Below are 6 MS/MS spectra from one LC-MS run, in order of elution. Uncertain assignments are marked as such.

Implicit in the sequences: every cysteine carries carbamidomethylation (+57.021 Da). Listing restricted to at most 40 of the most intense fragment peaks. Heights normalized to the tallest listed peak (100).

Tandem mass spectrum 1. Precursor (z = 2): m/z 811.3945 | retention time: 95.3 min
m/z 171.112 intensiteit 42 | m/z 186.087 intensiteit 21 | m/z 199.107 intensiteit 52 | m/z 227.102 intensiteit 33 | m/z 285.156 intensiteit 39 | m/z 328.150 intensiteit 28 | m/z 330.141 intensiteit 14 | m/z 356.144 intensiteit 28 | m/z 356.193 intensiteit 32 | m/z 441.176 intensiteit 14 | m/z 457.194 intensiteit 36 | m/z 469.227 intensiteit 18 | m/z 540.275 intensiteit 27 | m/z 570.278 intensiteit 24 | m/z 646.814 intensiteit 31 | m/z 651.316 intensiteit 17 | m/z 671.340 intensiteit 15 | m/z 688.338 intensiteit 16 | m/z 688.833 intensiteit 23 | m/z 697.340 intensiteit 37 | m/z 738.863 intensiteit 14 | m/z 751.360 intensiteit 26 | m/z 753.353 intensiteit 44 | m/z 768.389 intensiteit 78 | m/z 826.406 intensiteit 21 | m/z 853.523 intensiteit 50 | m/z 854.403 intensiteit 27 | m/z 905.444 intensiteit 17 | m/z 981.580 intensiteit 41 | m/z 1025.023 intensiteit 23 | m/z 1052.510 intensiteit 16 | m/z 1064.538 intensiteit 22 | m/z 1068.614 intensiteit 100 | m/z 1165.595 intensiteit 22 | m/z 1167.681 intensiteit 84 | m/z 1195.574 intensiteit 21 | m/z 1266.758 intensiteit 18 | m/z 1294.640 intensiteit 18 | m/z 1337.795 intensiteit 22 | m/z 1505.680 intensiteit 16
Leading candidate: TPEELFHPLGAD[-18.0106]SQV 65% or TPEELFHPLGADS[-18.0106]QV 20% or another sequence or form 15%
Organism: Homo sapiens
Neutral mass: 1620.774 Da
Peak labels under the best match: 171.112: a2; 199.107: b2; 328.150: b3; 356.144: int PEE; 457.194: b4; 469.227: int PEEL; 570.278: b5; 671.340: y7; 688.833: b13++; 751.360: y8-NH3; 753.353: int PEELFH; 768.389: y8; 826.406: a7; 854.403: b7; 905.444: y9; 1052.510: y10; 1064.538: b9; 1165.595: y11; 1294.640: y12

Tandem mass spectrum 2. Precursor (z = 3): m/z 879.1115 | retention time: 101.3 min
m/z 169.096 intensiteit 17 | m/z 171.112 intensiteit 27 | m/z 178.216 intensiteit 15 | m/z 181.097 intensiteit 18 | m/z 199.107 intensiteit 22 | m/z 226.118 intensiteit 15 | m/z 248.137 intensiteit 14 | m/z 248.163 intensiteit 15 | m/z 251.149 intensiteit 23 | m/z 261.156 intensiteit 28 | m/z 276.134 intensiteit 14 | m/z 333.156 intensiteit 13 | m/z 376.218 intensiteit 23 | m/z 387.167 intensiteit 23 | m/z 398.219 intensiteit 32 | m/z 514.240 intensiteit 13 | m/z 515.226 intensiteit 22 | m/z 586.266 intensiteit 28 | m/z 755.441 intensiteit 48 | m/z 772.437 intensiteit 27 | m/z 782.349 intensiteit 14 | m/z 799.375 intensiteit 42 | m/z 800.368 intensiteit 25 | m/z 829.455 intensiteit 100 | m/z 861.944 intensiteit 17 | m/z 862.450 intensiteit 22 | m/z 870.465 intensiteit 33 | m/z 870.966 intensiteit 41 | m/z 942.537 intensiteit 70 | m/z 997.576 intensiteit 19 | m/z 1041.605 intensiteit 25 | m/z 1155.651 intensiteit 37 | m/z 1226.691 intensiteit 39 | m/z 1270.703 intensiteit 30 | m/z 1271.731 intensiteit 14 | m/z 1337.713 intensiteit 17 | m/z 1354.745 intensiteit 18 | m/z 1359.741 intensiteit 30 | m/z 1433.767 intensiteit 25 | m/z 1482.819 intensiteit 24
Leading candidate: PTLTEEEISAMYSSVNKPGQLVNK 90%
Precursor error: -3.2 ppm
Share of listed intensity explained: 27%
Organism: Homo sapiens
Neutral mass: 2634.313 Da
Cleavage: one end was not made by the enzyme
Peak labels: 171.112: a2; 181.097: b2-H2O; 199.107: b2; 261.156: y2; 755.441: y7; 782.349: b7-H2O; 800.368: b7; 861.944: y16++; 862.450: y16++ M+1; 997.576: y9; 1270.703: y12; 1433.767: y13

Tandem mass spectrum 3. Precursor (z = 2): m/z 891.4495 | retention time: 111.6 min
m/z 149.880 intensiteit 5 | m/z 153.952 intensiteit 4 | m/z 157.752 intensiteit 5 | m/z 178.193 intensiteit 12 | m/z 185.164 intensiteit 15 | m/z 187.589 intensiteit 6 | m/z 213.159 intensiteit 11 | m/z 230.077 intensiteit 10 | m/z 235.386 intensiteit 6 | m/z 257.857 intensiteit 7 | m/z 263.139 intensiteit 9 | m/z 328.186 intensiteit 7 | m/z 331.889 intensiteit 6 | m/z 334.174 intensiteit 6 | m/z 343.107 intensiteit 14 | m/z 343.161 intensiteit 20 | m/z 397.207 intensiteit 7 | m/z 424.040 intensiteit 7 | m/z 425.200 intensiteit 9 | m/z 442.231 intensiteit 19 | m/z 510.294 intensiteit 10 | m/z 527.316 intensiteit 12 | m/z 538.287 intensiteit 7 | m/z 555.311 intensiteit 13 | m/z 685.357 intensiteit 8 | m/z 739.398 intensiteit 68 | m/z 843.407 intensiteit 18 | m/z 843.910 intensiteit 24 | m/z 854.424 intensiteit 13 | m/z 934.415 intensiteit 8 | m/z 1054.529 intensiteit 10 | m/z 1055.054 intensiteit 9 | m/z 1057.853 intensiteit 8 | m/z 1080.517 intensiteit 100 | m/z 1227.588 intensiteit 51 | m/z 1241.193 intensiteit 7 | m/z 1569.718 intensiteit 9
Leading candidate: LVDNIFPEDPED[-18.0106]GLVK 35% or LVDNIFPEDPE[-18.0106]DGLVK 5% or another sequence or form 60%
Neutral mass: 1780.884 Da
Peak labels under the best match: 185.164: a2; 213.159: b2; 230.077: int DN; 328.186: b3; 343.161: int DNI; 425.200: b4-NH3; 442.231: b4; 527.316: a5; 538.287: b5-NH3; 555.311: b5; 685.357: b6-NH3; 739.398: y7; 854.424: y8; 1080.517: y10; 1227.588: y11

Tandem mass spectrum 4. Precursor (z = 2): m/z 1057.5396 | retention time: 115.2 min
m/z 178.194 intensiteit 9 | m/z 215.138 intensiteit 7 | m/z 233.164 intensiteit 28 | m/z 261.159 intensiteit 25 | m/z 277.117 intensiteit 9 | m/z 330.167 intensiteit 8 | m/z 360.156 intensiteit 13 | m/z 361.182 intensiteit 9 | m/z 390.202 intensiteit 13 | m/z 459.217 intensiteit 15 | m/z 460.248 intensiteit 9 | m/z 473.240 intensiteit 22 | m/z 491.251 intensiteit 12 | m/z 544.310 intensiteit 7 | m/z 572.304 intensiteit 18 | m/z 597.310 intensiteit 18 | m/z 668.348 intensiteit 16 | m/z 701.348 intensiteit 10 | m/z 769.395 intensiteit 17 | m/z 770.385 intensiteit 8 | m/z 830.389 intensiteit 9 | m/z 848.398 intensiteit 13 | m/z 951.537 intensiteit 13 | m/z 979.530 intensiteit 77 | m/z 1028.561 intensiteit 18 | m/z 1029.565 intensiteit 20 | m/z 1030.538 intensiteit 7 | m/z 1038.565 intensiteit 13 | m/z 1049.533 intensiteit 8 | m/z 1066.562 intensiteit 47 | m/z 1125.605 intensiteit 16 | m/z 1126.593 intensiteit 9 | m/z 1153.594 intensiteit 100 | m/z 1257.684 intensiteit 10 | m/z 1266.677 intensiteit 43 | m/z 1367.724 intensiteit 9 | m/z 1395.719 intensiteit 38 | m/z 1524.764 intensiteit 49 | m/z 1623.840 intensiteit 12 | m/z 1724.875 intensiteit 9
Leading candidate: LFETVEELSSPLTAHVT[+27.9949]GR 85% or another sequence or form 15%
Precursor error: -2.1 ppm
Share of listed intensity explained: 79%
Organism: Homo sapiens
Neutral mass: 2113.065 Da
Peak labels: 215.138: int LT; 233.164: a2; 261.159: b2; 277.117: int FE; 330.167: int ETV; 361.182: y3; 390.202: b3; 460.248: y4; 473.240: b4-H2O; 491.251: b4; 572.304: b5-H2O; 597.310: y5; 668.348: y6; 701.348: b6-H2O; 769.395: y7; 830.389: b7-H2O; 848.398: b7; 979.530: y9; 1049.533: y10-NH3; 1066.562: y10; 1153.594: y11; 1266.677: y12; 1395.719: y13; 1524.764: y14; 1623.840: y15; 1724.875: y16

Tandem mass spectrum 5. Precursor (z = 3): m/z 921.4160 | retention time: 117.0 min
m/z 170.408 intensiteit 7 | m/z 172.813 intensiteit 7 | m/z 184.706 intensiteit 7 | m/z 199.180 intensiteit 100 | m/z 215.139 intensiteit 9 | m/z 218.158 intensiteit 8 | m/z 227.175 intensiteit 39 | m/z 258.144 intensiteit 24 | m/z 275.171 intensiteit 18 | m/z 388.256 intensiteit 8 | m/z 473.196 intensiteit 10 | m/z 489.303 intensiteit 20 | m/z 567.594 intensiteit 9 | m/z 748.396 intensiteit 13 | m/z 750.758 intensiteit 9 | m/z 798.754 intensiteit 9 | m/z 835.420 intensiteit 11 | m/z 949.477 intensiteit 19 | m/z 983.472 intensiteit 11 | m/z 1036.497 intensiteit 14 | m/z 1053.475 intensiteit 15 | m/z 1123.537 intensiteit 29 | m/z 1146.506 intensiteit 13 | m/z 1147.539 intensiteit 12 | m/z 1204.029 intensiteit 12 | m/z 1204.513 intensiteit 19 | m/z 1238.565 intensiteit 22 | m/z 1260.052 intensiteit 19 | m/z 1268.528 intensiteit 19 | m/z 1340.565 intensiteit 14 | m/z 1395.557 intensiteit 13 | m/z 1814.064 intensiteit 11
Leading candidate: LLEDGEDFNLGDALDSSNSMQTIQK and a sodium ion in place of a proton (+21.982 Da), position not fixed by the fragments 90%
Organism: Homo sapiens
Neutral mass: 2761.226 Da
Peak labels: 199.180: a2; 215.139: int TI; 227.175: b2; 258.144: y2-NH3; 275.171: y2; 388.256: y3; 489.303: y4; 748.396: y6; 949.477: y8; 1036.497: y9; 1053.475: y19++; 1123.537: y10; 1146.506: y21++; 1204.029: y22++; 1238.565: y11; 1268.528: y23++; 1340.565: b12

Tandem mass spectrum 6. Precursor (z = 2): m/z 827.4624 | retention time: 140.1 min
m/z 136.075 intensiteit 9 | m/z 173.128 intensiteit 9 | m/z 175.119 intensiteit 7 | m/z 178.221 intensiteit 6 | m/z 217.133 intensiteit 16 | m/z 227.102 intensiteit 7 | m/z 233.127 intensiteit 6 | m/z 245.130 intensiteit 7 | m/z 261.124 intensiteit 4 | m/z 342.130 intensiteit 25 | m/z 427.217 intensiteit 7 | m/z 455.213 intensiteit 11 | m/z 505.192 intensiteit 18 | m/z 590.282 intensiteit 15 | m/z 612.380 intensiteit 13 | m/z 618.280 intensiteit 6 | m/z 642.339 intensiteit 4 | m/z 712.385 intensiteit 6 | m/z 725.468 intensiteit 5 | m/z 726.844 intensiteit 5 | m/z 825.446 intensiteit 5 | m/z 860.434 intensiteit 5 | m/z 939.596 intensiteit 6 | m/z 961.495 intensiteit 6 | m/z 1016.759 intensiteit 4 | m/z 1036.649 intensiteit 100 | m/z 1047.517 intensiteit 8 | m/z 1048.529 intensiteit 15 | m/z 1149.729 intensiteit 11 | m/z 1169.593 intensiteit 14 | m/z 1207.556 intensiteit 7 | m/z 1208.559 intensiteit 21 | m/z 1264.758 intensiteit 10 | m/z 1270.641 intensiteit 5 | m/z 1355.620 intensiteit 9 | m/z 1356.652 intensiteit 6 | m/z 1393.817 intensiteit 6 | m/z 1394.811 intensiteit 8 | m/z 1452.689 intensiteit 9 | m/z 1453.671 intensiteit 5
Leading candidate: no reliable match
Neutral mass: 1652.910 Da

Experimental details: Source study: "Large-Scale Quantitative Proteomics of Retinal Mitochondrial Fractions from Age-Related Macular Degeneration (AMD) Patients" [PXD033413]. Sample origin: Homo sapiens. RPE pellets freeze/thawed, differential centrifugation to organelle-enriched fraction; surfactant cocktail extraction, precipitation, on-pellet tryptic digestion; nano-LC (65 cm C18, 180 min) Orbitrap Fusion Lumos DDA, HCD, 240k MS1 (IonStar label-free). Conditions of this sample: material: retinal pigment epithelium, organelle-enriched fraction; clinical group: early AMD (Minnesota Grading System stage 2). Proteins were digested with trypsin. The data come from Orbitrap Fusion Lumos.